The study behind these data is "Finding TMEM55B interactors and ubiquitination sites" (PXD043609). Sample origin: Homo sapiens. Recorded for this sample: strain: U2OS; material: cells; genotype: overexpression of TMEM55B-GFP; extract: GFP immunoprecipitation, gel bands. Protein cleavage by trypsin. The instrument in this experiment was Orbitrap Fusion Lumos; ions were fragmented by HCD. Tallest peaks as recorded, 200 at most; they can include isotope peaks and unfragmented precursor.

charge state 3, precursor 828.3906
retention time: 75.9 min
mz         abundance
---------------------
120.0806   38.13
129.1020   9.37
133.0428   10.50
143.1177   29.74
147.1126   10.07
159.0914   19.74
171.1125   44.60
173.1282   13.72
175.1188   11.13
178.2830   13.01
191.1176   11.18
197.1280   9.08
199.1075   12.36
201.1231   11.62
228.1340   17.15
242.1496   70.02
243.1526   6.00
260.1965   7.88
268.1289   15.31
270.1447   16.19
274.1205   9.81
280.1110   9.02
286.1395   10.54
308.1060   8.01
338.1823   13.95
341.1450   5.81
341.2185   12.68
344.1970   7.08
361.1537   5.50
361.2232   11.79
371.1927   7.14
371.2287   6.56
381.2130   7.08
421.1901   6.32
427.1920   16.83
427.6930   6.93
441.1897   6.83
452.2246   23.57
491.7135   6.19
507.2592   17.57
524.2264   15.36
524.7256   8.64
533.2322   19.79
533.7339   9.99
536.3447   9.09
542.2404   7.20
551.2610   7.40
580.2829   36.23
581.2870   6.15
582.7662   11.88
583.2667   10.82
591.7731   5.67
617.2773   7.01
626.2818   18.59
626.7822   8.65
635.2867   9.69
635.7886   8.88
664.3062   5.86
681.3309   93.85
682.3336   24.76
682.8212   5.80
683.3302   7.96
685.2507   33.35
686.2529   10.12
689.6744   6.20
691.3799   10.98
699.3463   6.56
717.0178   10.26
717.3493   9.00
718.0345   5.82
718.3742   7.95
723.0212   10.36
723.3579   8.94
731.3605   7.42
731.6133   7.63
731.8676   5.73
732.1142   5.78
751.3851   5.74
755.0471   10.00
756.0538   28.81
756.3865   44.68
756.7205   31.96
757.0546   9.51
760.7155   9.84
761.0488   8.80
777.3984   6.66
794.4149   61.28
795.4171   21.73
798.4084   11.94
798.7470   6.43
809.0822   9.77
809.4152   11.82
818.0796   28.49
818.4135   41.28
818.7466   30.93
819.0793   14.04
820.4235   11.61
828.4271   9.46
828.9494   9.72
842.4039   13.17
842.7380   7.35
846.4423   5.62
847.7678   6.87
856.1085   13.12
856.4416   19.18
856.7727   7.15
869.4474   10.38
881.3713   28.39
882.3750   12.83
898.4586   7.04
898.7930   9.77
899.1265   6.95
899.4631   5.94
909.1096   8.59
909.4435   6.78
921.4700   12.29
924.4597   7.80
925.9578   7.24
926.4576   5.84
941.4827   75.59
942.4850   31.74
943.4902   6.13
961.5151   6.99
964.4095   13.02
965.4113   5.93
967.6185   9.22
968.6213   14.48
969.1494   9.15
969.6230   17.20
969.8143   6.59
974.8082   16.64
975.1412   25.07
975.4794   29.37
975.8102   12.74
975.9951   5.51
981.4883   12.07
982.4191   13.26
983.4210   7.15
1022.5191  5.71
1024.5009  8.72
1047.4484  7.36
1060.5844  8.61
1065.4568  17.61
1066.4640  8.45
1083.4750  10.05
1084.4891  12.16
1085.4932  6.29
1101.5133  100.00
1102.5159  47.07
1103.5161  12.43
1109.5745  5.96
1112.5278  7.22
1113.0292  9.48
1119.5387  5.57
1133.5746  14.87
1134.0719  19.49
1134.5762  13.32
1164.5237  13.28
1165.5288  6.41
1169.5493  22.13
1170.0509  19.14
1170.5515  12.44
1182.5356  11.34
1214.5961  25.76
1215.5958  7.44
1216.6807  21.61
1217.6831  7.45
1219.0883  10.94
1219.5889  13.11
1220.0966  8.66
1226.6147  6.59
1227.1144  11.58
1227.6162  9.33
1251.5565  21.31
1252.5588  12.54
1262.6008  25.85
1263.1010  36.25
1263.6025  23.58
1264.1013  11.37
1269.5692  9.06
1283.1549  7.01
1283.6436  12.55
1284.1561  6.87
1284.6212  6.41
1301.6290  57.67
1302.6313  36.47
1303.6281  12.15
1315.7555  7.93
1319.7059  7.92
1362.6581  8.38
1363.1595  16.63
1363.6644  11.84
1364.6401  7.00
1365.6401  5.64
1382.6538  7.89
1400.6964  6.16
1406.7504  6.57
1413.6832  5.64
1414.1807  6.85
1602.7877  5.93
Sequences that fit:
  SWC[+57.0215]HNPVTTVSLC[+57.0215]FLTQNYR: 99%
Chemical formula: C109H163N31O32S2; Calculated mass: 2482.1522 Da; Intensity explained: 44%; Cleavages seen: 15 of 19; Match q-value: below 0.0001; Precursor neutral mass: 2482.150 Da
Matched peaks:
y1	175.1188
y2	338.1823
y3	452.2246
y4	580.2829
y5	681.3309
y6	794.4149
y7	941.4827
y8	1101.5133
y8²⁺	551.2610
y9	1214.5961
y10	1301.6290
y11	1400.6964
y13	1602.7877
b2	274.1205
b5	685.2507
b7	881.3713
b7²⁺	441.1897
b8	982.4191
b8²⁺	491.7135
b9	1083.4750
b9²⁺	542.2404
b10	1182.5356
b10²⁺	591.7731
b11	1269.5692
b11²⁺	635.2867
b12	1382.6538
y5-NH3	664.3062
y7-NH3	924.4597
y8-NH3	1084.4891
b8-H2O	964.4095
b9-H2O	1065.4568
b9-H2O²⁺	533.2322
b10-H2O	1164.5237
b10-H2O²⁺	582.7662
b11-H2O	1251.5565
b11-H2O²⁺	626.2818
b12-H2O	1364.6401
b12-H2O²⁺	682.8212
int(VT-CO)	173.1282
int(PV)	197.1280
int(VT)	201.1231
int(C[+57.0215]F-CO)	280.1110
int(C[+57.0215]F)	308.1060
int(SLC[+57.0215])	361.1537
int(LC[+57.0215]F)	421.1901
F immonium	120.0806
C(cam) immonium	133.0428
W immonium	159.0914
b9-H2O²⁺ iso1	533.7339
y4 iso1	581.2870
b10-H2O²⁺ iso1	583.2667
b11-H2O²⁺ iso1	626.7822
b11²⁺ iso1	635.7886
y5 iso1	682.3336
b5 iso1	686.2529
y6 iso1	795.4171
b7 iso1	882.3750
y7 iso1	942.4850
y7 iso2	943.4902
b8-H2O iso1	965.4113
b8 iso1	983.4210
b9-H2O iso1	1066.4640
y8-NH3 iso1	1085.4932
y8 iso1	1102.5159
y8 iso2	1103.5161
b10-H2O iso1	1165.5288
y9 iso1	1215.5958
b11-H2O iso1	1252.5588
y10 iso1	1302.6313
y10 iso2	1303.6281
b12-H2O iso1	1365.6401